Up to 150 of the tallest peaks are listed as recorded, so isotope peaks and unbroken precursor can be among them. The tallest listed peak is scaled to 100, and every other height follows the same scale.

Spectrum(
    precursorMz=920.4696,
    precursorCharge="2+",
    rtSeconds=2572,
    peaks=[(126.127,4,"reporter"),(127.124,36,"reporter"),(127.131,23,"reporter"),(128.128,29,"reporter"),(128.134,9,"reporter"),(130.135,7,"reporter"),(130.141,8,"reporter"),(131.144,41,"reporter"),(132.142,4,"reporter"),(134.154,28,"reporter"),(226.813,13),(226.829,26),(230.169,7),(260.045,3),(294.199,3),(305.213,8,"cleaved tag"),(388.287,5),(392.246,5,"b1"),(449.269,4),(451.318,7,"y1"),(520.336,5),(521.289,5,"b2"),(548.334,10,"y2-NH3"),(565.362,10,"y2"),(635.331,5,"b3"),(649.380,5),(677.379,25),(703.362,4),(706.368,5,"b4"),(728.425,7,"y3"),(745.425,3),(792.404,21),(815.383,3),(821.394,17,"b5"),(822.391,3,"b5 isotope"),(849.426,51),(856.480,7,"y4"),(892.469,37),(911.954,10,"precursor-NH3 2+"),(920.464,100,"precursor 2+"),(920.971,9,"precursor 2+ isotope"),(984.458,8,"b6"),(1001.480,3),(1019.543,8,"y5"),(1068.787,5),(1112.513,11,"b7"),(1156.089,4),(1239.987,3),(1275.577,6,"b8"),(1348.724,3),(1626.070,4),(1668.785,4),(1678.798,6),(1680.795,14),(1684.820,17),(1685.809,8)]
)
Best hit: (tmtpro)-SENADYQYNK(tmtpro) [very strong]
Mods: a TMTpro tag on the N-terminus and a TMTpro tag on K10
Calculated mass: 1838.9296 Da
Precursor mass error: -2.7 ppm
Backbone bonds with an ion: 9 of 9
Observed mass: 1838.925 Da

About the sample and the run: Proteins were proteolysed with trypsin. The spectra were recorded on Orbitrap Fusion Lumos.